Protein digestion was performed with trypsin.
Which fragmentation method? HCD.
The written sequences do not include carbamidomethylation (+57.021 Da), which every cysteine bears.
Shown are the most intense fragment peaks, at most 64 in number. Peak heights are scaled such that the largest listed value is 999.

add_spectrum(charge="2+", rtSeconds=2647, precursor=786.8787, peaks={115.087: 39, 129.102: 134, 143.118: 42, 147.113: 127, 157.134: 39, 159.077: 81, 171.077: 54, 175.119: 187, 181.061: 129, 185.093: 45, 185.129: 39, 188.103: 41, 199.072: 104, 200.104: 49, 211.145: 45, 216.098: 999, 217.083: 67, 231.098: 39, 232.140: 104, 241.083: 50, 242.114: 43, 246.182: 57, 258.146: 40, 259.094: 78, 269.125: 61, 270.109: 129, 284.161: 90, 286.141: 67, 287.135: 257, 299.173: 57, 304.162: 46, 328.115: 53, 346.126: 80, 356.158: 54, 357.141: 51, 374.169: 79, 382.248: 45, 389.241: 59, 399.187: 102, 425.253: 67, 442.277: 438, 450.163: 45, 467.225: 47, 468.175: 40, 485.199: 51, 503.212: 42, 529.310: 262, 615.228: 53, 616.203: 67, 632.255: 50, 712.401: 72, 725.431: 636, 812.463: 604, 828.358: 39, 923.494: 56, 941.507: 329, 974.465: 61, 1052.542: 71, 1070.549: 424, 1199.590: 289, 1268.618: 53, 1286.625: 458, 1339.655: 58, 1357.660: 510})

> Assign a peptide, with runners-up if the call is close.
SQASEEESPVSPLGR (confidence 99%)

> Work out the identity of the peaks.
159.077 internal AS, 175.119 y1, 185.093 internal SP, 188.103 a2, 199.072 b2-NH3, 200.104 internal QA, 211.145 internal PL, 216.098 b2, 217.083 internal SE, 231.098 internal EE-CO, 232.140 y2, 241.083 internal EE-H2O, 259.094 internal EE, 269.125 b3-H2O, 270.109 b3-NH3, 284.161 internal SPV, 287.135 b3, 328.115 internal SEE-H2O, 346.126 internal SEE, 356.158 b4-H2O, 357.141 b4-NH3, 374.169 b4, 425.253 y4-NH3, 442.277 y4, 485.199 b5-H2O, 503.212 b5, 529.310 y5, 615.228 b6-NH3, 632.255 b6, 725.431 y7, 812.463 y8, 923.494 y9-H2O, 941.507 y9, 1052.542 y10-H2O, 1070.549 y10, 1199.590 y11, 1268.618 y12-H2O, 1286.625 y12, 1339.655 y13-H2O, 1357.660 y13

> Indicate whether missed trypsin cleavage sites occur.
None present.

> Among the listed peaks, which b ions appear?
b2, b3, b4, b5 and b6.

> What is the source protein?
Protein bassoon (BSN, Q9UPA5), residues 3499 to 3513.